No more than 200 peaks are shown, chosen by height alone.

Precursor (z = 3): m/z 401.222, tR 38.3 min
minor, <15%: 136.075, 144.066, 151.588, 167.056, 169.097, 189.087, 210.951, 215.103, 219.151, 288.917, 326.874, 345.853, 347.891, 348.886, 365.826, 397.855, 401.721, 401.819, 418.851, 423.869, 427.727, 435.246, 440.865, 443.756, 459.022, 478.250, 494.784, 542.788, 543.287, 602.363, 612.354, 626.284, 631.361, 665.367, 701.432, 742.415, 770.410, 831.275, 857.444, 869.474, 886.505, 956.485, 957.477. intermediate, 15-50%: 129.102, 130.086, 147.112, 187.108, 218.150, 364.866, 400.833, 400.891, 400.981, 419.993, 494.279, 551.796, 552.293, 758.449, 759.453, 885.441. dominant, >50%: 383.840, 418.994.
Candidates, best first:
- VDTQGVRVEAK | confident
PTMs: none
Molecular formula: C50H88N16O18
Bond coverage: 8 of 10
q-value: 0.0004
Protein: Homoserine kinase (thrB, Q04JY7)
Residues: 279-289
Protein's organism: Streptococcus pneumoniae
Peak annotations:
129.10 → y1-H2O
130.09 → y1-NH3
147.11 → y1
187.11 → a2
215.10 → b2
218.15 → y2
219.15 → y2 iso1
435.25 → y8-NH3++
443.76 → y8++
494.28 → y9++
494.78 → y9++ iso1
542.79 → y10-H2O++
543.29 → y10-H2O++ iso1
551.80 → y10++
552.29 → y10++ iso1
602.36 → y5
701.43 → y6
758.45 → y7
759.45 → y7 iso1
869.47 → y8-NH3
886.51 → y8

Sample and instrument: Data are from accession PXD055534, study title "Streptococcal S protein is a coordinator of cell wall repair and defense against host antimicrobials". Species sampled: Streptococcus pneumoniae D39. Recorded for this sample: strain: D39; material: cell lysate; medium: C+Y medium; time: exponential phase (OD600 0.2); extract: GFP-Trap pull-down. Digestion enzyme: trypsin. MS instrument: Orbitrap Exploris 480.